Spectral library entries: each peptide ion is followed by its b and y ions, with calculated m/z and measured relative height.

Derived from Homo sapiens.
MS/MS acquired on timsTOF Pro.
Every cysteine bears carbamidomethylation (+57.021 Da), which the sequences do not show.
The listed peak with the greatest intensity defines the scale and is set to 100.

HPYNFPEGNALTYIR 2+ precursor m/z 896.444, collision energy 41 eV
235.1190 100 b2
398.1823 84 b3
451.2664 53 y3
512.2252 51 b4
659.2936 57 b5
885.3890 87 b7
907.4996 72 y8
1036.5422 55 y9
1127.4905 11 b10
1133.5950 47 y10
1557.7697 49 y13

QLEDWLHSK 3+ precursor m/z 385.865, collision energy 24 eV
234.1448 43 y2
371.2037 100 y3
484.2878 58 y4
505.2405 42 b8^2+
670.3671 58 y5
672.2988 11 b5
785.3828 39 b6
785.3940 11 y6

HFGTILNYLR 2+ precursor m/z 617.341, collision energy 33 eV
285.1346 78 b2
288.2030 70 y2
443.2037 9 b4
451.2664 22 y3
565.3093 100 y4
669.3719 42 b6
678.3933 39 y5
783.4148 21 b7
791.4774 37 y6
892.5251 56 y7
949.5466 51 y8
1096.6150 49 y9

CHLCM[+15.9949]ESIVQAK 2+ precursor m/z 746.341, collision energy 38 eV
218.1499 93 y2
298.0968 82 b2
346.2085 36 y3
411.1809 100 b3
445.2769 96 y4
571.2115 39 b4
718.2469 47 b5
774.4356 21 y7
934.3216 35 b7
1047.4056 26 b8
1081.5016 49 y9
1194.5857 48 y10

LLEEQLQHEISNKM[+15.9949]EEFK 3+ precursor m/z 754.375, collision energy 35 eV
227.1754 49 b2
294.1812 69 y2
356.2180 47 b3
485.2606 66 b4
514.7395 92 y8^2+
552.2664 69 y4
560.7853 69 b9^2+
571.2816 49 y9^2+
704.3323 100 y11^2+
717.8648 81 b12^2+
726.4033 36 b6
768.3616 72 y12^2+
824.9036 56 y13^2+
827.3968 34 y6
854.4618 36 b7
919.9513 46 b15^2+
953.4542 25 y15^2+
991.5208 67 b8
1017.9755 80 y16^2+
1028.4717 53 y8
1058.0068 86 b17^2+
1074.5176 70 y17^2+
1141.5558 43 y9

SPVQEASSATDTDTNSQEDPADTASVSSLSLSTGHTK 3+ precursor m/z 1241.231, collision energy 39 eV
412.2191 67 b4
541.2617 99 b5
543.2885 43 y5
612.2988 35 b6
630.3206 38 y6
743.4046 84 y7
879.9471 100 y18^2+
1433.1471 39 y28^2+

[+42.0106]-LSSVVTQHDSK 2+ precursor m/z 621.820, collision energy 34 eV
330.1660 47 b3
349.1718 50 y3
429.2344 71 b4
486.2307 100 y4
528.3028 26 b5
614.2892 46 y5
629.3505 27 b6
715.3369 65 y6
814.4053 45 y7
913.4738 39 y8
1000.5058 47 y9
1087.5378 83 y10

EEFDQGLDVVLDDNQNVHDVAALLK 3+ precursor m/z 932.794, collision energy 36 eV
259.0925 79 b2
406.1609 70 b3
444.3181 67 y4
515.3552 45 y5
521.1878 82 b4
540.3140 62 y10^2+
604.3433 65 y11^2+
614.4236 51 y6
649.2464 61 b5
661.3647 89 y12^2+
706.2679 24 b6
718.8782 95 y13^2+
729.4505 53 y7
776.3917 88 y14^2+
819.3519 23 b7
832.9338 65 y15^2+
866.5094 12 y8
882.4680 39 y16^2+
932.0021 69 y17^2+
934.3788 44 b8
989.5156 100 y18^2+
1033.4473 46 b9
1034.4663 41 b18^2+
1046.0576 61 y19^2+
1074.5684 97 y20^2+
1079.6207 46 y10
1132.5157 28 b10
1138.5977 34 y21^2+
1196.1112 73 y22^2+
1245.5997 67 b11
1269.0931 14 b23^2+
1269.6454 30 y23^2+
1321.7223 42 y12

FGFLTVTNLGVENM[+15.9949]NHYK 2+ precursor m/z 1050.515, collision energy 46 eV
352.1656 53 b3
465.2496 60 b4
566.2973 100 b5
665.3657 32 b6
708.3134 99 y5
766.4134 13 b7
822.3563 64 y6
880.4564 53 b8
951.3989 14 y7
993.5404 34 b9
1050.4673 81 y8
1050.5619 82 b10
1107.4888 94 y9
1334.6157 29 y11
1435.6635 44 y12